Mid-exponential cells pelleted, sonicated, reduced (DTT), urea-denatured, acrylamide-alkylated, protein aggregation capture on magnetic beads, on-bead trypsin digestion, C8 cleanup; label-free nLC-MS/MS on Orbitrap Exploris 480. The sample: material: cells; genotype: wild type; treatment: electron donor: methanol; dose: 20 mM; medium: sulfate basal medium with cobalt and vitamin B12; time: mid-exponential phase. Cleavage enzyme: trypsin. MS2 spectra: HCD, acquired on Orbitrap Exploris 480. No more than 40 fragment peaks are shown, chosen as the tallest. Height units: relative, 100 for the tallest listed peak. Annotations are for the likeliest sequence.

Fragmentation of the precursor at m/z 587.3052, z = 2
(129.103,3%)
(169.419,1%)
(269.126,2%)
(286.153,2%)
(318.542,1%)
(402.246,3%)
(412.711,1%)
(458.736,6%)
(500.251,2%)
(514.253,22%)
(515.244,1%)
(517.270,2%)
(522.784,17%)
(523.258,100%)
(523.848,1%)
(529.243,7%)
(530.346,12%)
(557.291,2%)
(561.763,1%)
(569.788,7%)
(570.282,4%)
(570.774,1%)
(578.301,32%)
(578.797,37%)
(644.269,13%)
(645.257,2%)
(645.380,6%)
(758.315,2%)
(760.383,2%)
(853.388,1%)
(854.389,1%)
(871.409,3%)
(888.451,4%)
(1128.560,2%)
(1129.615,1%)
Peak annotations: 530.346 y4, 645.380 y5 +D, 888.451 y7 +QD, 522.784 y8^2+ +R, 286.153 b2 +ER, 529.243 b4 +QD, 644.269 b5 +D, 758.315 b6 +N, 871.409 b7 +L, 514.253 b8^2+ +R, 129.103 y1-H2O, 269.126 b2-NH3, 853.388 b7-H2O, 578.301 precursor-H2O^2+, 578.797 precursor-NH3^2+
Peptide candidates:
#1 ERQDDNLRK | 99%
Calculated mass: 1172.5898 Da
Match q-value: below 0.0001
Observed mass: 1172.596 Da